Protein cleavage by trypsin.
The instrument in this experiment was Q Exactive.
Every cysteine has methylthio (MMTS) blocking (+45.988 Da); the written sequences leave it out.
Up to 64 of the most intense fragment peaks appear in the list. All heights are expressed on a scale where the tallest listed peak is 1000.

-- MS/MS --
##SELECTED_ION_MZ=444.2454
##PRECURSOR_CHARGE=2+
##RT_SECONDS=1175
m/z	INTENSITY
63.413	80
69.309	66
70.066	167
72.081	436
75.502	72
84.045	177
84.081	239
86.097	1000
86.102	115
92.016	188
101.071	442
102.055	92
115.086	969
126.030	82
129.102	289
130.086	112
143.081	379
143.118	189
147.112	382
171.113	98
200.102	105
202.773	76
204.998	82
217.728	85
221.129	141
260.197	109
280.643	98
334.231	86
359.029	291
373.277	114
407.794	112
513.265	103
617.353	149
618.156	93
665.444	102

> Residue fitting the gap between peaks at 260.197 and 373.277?
gap=113.080; residue=leucine or isoleucine (L/I); residue mass=113.084

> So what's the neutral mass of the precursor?
First m/z − 1.00728, then × 2: 886.476 Da.

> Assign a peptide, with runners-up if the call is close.
#1 AAQDELLK (firm)

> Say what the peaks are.
147.11 (y1), 260.20 (y2), 373.28 (y3), 617.35 (y5), 143.08 (b2), 129.10 (y1-H2O), 130.09 (y1-NH3), 115.09 (a2), 200.10 (int. AQ), 84.05 (immonium E-H2O), 84.08 (immonium K-NH3), 86.10 (immonium L/I), 101.07 (immonium Q), 102.06 (immonium E)

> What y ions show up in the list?
y1, y2, y3 and y5.

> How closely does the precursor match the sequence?
A theoretical m/z of 444.2453 puts the error at +0.3 ppm.

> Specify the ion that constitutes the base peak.
Peak at m/z 86.097, assigned immonium L/I: the immonium ion of leucine or isoleucine.